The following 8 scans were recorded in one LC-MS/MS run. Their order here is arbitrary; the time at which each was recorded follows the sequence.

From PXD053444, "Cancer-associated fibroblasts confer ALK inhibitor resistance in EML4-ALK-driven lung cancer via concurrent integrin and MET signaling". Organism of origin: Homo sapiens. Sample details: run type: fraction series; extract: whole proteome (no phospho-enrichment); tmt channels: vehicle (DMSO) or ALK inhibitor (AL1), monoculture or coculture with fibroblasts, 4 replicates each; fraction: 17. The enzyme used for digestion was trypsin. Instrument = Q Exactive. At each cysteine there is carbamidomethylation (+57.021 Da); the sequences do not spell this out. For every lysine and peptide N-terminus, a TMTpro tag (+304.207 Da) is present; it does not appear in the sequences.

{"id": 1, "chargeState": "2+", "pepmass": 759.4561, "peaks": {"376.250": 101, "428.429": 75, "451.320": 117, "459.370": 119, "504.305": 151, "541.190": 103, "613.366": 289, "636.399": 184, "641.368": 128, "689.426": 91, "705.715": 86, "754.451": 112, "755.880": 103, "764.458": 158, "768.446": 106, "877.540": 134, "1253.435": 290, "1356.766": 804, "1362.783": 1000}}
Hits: {"AGAHLQGGAK": 0.99}
Peaks accounted for: 636.399: y4, 764.458: y5, 504.305: b3, 877.540: y6, 641.368: b4, 451.320: y1, 754.451: b5, 376.250: b1
Elution time: 28.4 minutes

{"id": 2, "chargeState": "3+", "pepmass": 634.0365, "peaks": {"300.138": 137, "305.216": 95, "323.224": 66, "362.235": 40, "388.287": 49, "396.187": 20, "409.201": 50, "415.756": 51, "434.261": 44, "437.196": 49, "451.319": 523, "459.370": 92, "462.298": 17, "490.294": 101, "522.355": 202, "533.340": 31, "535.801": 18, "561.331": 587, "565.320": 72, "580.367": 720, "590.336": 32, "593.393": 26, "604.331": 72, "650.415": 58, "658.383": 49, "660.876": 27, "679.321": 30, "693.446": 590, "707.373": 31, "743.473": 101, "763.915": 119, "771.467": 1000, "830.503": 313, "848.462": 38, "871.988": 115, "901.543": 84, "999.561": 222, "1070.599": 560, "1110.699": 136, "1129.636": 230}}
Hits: {"GQAPLPMAHIEK": 0.99}
Peaks accounted for: 771.467: b5, 580.367: y2, 693.446: y3, 561.331: b3, 1070.599: b8, 451.319: y1, 830.503: y4, 1129.636: y7, 999.561: b7, 300.138: internal PMA, 490.294: b2, 743.473: a5, 305.216: intact tag, 901.543: y5, 565.320: y7++, 604.331: b9++, 415.756: y4++, 658.383: b4, 437.196: internal PMAH, 362.235: b1, 533.340: a3, 679.321: internal PMAHIE, 660.876: b10++, 462.298: a2
Elution time: 47.2 minutes

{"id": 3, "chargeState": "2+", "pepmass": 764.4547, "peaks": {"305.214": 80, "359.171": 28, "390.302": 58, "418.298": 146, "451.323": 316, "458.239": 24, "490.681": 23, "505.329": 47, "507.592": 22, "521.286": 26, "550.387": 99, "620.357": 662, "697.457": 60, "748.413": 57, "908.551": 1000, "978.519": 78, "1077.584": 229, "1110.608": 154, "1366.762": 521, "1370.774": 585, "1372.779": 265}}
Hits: {"ISDPNFVK": 0.99}
Peaks accounted for: 908.551: y5, 620.357: b3, 451.323: y1, 1077.584: b7, 1110.608: y7, 418.298: b1, 550.387: y2, 305.214: intact tag, 978.519: b6, 697.457: y3, 390.302: a1, 505.329: b2, 359.171: internal PNF, 458.239: internal PNFV
Elution time: 52.0 minutes

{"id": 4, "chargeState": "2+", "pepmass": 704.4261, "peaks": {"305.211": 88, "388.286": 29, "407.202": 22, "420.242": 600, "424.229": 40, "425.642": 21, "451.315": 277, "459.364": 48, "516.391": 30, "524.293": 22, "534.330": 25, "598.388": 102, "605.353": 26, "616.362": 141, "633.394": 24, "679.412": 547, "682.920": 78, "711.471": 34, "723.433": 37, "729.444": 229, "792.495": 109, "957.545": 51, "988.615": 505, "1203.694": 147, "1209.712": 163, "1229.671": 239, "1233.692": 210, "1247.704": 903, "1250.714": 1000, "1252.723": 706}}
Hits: {"DPVLPMK": 0.90}
Peaks accounted for: 420.242: b1, 679.412: y3, 988.615: y6, 451.315: y1, 729.444: b4, 616.362: b3, 792.495: y4, 957.545: b6
Elution time: 52.9 minutes

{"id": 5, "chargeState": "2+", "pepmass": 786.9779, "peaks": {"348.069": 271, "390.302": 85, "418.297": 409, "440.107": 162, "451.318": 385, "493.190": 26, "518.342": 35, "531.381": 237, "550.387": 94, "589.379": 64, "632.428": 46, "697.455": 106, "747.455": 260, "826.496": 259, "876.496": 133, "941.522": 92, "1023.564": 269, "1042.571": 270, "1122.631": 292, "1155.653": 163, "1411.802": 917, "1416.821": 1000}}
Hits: {"LITDEFVK": 0.99}
Peaks accounted for: 418.297: b1, 451.318: y1, 1122.631: b7, 1042.571: y6, 1023.564: b6, 747.455: b4, 826.496: y4, 531.381: b2, 1155.653: y7, 876.496: b5, 697.455: y3, 550.387: y2, 941.522: y5, 390.302: a1, 632.428: b3, 493.190: internal TDEF
Elution time: 63.0 minutes

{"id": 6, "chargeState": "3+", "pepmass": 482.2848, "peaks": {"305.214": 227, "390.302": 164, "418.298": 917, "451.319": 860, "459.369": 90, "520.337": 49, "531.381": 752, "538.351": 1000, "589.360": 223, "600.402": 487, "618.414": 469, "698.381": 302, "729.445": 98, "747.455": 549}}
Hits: {"IISECSK": 0.90}
Peaks accounted for: 538.351: y2, 418.298: b1, 451.319: y1, 531.381: b2, 747.455: b4, 600.402: b3-H2O, 618.414: b3, 698.381: y3, 305.214: intact tag, 390.302: a1, 729.445: b4-H2O, 520.337: y2-H2O
Elution time: 43.4 minutes

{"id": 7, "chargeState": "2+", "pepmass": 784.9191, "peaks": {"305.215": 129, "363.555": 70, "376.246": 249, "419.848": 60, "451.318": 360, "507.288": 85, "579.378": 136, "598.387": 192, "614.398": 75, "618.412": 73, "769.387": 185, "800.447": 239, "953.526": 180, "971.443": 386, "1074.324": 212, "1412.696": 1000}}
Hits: {"AMFDSDFK": 0.99}
Peaks accounted for: 971.443: b6, 451.318: y1, 376.246: b1, 800.447: y4, 598.387: y2, 769.387: b4, 305.215: intact tag, 507.288: b2
Elution time: 58.5 minutes

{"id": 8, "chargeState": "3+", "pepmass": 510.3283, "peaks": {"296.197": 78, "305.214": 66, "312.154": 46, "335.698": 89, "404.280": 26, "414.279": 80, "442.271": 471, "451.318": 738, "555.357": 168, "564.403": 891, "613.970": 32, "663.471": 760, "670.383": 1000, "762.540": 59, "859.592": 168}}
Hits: {"HIDPVVLK": 0.99}
Peaks accounted for: 670.383: b3, 564.403: y2, 663.471: y3, 451.318: y1, 442.271: b1, 859.592: y5, 555.357: b2, 335.698: b3++, 414.279: a1, 296.197: internal PVV, 305.214: intact tag, 762.540: y4, 312.154: internal DPV
Elution time: 46.5 minutes